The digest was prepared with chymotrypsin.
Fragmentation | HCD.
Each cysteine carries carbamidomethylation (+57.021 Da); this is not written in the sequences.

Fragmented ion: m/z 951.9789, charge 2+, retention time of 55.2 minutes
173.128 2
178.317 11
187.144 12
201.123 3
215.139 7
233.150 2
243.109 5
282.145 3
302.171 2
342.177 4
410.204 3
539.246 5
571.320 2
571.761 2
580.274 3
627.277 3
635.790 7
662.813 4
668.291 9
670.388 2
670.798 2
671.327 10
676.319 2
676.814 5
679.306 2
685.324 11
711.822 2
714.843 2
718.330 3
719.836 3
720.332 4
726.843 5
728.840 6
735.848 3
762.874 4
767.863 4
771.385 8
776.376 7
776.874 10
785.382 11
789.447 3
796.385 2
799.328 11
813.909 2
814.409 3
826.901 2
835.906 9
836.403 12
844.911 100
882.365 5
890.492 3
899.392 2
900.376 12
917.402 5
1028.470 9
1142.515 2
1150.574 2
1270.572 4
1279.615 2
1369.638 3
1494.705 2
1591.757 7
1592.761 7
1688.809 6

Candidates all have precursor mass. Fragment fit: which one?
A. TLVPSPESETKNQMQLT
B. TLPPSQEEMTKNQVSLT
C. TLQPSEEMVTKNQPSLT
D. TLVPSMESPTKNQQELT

Candidate B. Matched ions (b and y): 5 for A, 12 for B, 6 for C and 6 for D.

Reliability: 99%
Peak assignments: 233.150 y2, 789.447 y7, 890.492 y8, 1150.574 y10, 1279.615 y11, 1494.705 y13, 1591.757 y14, 796.385 y14^2+, 1688.809 y15, 844.911 y15^2+, 215.139 b2, 835.906 b15^2+, 302.171 y3-H2O, 836.403 y15-NH3^2+, 826.901 b15-H2O^2+, 187.144 a2, 173.128 int(SL-CO), 201.123 int(SL), 243.109 int(NQ), 282.145 int(PPS), 342.177 int(NQV), 410.204 int(PPSQ), 539.246 int(PPSQE), 668.291 int(PPSQEE), 1592.761 y14 isotope